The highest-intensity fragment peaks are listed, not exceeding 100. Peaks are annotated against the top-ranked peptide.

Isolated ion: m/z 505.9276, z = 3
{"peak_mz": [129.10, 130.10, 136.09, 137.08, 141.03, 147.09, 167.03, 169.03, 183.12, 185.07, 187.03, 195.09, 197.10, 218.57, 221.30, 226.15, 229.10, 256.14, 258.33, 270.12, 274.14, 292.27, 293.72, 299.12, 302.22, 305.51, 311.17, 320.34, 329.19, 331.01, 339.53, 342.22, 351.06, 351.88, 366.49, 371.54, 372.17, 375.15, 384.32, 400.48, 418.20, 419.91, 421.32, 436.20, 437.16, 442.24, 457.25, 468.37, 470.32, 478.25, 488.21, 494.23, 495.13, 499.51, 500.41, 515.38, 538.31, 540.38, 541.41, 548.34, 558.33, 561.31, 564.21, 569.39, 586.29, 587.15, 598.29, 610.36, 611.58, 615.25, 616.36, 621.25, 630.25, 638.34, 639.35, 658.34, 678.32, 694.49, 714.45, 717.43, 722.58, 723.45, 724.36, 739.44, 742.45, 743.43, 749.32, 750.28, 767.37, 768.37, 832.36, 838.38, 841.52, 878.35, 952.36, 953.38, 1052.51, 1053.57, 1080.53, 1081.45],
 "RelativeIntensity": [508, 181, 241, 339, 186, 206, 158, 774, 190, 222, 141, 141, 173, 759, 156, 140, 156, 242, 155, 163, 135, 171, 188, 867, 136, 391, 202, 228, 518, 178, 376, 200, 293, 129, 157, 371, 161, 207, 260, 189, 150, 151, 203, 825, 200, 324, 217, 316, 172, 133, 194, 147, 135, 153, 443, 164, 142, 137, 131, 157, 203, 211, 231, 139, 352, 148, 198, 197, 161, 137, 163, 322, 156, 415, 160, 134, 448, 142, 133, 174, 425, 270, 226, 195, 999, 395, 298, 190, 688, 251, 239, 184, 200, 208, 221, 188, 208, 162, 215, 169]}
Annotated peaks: b2 at 129.10, y1 at 185.07, y4++ at 218.57, b5++ at 270.12, y3 at 299.12, y7++ at 339.53, y8++ or b7-H2O++ at 375.15, b7++ at 384.32, y4-H2O at 418.20, b8++ at 419.91, y4 at 436.20, y4 isotope at 437.16, b4 at 442.24, y5 at 564.21, a6 at 610.36, y6 at 621.25, b6 at 638.34, b6 isotope at 639.35, y7 at 678.32, y13++ at 694.49, y8 at 749.32, b7 at 767.37, b7 isotope at 768.37, b8 at 838.38, y9 at 878.35, b10 at 952.36, b11 at 1080.53, b11 isotope at 1081.45
Assignment: AGFR[Label:13C(6)15N(4)]PVEAGGQHGGR[Label:13C(6)15N(4)], 99%
Explained intensity: 36% | Backbone bonds with an ion: 11 of 14 | From protein: Protein CASC3 (CASC3, O15234) | Position in protein: 324-338 | Organism: Homo sapiens

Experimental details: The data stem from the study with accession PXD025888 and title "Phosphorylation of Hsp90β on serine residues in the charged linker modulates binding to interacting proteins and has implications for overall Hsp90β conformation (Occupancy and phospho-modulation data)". Organism: Homo sapiens. The mass spectrometer was Orbitrap Fusion. Fragment m/z values are accurate only to about 0.5.